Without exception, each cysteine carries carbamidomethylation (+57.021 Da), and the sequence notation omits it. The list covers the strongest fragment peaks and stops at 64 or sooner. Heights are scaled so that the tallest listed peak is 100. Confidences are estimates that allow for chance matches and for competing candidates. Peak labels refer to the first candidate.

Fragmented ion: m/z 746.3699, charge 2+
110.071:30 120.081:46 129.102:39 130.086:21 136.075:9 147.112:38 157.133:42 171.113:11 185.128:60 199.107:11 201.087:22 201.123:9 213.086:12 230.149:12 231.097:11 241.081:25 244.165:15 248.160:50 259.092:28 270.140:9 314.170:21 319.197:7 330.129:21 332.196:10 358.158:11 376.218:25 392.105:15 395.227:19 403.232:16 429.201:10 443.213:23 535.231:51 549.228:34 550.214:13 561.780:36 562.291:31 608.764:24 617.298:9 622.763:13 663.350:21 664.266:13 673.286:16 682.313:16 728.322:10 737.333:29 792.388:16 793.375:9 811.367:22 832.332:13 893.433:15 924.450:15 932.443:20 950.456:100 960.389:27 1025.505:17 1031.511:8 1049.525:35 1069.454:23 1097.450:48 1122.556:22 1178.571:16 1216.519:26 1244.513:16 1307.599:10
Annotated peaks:
147.11	y1 +K
248.16	y2 +T
319.20	y3 +A
376.22	y4 +G
663.35	y6 +TW
792.39	y7 +E
893.43	y8 +T
950.46	y9 +G
1049.53	y10 +V
1178.57	y11 +E
1307.60	y12 +E
185.13	b2 +LA
314.17	b3 +E
443.21	b4 +E
129.10	y1-H2O
130.09	y1-NH3
230.15	y2-H2O
932.44	y9-H2O
1031.51	y10-H2O
157.13	a2
330.13	AEE internal
358.16	EEV internal
429.20	AEEV internal
Rank 1: LAEEVGTETWGATK
Est. probability: 99%
Modified residues: none | Chemical formula: C65H102N16O24 | Monoisotopic mass: 1490.7253 Da | Cleavages seen: 11 of 13 | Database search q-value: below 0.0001 | Measured neutral mass: 1490.725 Da | Order not fixed by the main ion series: L1-A2, T9-W10

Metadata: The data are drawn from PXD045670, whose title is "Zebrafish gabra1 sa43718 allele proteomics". Origin (species): Danio rerio. Recorded for this sample: material: whole brain homogenate. Proteolysis was carried out with trypsin. The experiment used Q Exactive as its mass spectrometer.